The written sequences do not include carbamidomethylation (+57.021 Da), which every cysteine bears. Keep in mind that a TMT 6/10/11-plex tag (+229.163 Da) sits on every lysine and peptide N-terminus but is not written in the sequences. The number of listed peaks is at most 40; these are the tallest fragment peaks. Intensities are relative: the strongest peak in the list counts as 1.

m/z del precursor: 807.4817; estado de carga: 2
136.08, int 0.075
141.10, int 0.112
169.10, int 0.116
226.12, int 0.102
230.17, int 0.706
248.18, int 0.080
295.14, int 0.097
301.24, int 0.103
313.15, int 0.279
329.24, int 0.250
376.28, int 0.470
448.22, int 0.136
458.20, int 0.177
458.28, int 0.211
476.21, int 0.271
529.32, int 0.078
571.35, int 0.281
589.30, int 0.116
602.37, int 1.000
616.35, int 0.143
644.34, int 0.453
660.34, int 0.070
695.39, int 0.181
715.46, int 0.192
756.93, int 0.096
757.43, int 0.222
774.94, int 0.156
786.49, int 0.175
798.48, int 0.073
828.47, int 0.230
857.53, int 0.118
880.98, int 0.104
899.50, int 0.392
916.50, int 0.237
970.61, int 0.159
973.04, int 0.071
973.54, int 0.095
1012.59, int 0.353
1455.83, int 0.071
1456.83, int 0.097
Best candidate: VEADLAALPEK [very high, 99%]
Modifications: only the fixed ones; Elemental formula: C67[13C]8H126N14[15N]2O22; Mass error: +2.9 ppm; Share of listed intensity explained: 63%; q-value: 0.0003; Order not shown by the fragments: P9-E10
Marked peaks: 230.17 whole tag, 301.24 a1, 329.24 b1, 376.28 y1, 458.28 b2, 529.32 b3, 602.37 y3, 616.35 a4, 644.34 b4, 715.46 y4, 757.43 b5, 786.49 y5, 828.47 b6, 857.53 y6, 899.50 b7, 970.61 y7, 1012.59 b8

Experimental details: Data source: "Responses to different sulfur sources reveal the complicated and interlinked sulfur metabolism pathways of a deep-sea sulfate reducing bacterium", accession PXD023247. The sample originates from Oceanidesulfovibrio marinus. The sample: run type: fraction series; strain: CS1; material: cells. Proteins were cut into peptides with trypsin. Instrument and fragmentation method: Q Exactive Plus, HCD.